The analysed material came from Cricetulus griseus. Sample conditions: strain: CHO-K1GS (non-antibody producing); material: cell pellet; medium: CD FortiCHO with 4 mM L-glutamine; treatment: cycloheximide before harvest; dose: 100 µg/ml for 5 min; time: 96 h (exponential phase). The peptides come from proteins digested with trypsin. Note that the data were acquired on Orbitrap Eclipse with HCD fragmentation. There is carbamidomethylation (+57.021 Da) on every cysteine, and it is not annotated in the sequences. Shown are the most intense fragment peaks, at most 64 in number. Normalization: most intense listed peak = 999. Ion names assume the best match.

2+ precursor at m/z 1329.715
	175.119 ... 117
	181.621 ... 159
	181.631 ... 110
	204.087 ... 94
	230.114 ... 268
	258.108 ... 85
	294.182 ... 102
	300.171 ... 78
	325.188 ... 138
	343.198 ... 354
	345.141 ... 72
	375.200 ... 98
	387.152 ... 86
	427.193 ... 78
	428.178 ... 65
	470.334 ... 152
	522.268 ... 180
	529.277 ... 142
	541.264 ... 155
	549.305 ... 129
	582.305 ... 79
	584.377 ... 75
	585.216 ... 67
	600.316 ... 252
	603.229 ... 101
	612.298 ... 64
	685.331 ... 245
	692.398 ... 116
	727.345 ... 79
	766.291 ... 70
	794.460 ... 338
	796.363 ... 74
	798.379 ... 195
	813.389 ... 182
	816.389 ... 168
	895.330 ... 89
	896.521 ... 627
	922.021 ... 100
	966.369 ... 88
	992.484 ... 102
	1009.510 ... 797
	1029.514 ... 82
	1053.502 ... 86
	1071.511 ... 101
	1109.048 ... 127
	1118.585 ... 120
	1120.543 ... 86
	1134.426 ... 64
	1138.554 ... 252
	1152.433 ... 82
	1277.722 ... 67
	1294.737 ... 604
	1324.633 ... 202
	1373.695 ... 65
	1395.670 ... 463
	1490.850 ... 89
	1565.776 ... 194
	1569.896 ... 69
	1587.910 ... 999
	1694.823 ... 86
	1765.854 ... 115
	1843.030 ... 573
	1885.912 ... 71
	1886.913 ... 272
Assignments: b2+ at 230.114 | int(PPV) at 294.182 | int(LW) at 300.171 | b3-H2O+ at 325.188 | b3+ at 343.198 | int(PSQN) at 427.193 | y4+ at 470.334 | b4+ at 529.277 | int(PGTPPV) at 549.305 | b5-H2O+ at 582.305 | y5+ at 584.377 | b5+ at 600.316 | y15++ at 794.460 | b7-H2O+ at 798.379 | b7+ at 816.389 | y8+ at 896.521 | y18++ at 922.021 | b10-H2O+ at 1053.502 | b10+ at 1071.511 | y12-NH3+ at 1277.722 | y12+ at 1294.737 | y14+ at 1490.850 | y15-H2O+ at 1569.896 | y15+ at 1587.910 | y18+ at 1843.030
Rank 1: TQLWASEPGTPPVPTSLPSQNPILK (confidence 90%)
Modified residues: none
Chemical formula: C121H192N30O37
Theoretical neutral mass: 2657.4065 Da
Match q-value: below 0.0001
Order taken from the database: T1-Q2, S6-E7, P8-T10, P12-V13, P14-L17, P18-Q20, P22-K25
Probably mixed in: SEQEEYEAEGIAWEPVQYFNNK (2+), giving b3+ at 345.141 | y3+ at 375.200 | y4+ at 522.268 | b5+ at 603.229 | y5+ at 685.331 | b6+ at 766.291 | y6+ at 813.389 | b7+ at 895.330 | b8+ at 966.369 | y8+ at 1009.510 | y9+ at 1138.554 | b10+ at 1152.433 | y10+ at 1324.633 | y11+ at 1395.670 | y13+ at 1565.776 | y14+ at 1694.823 | y15+ at 1765.854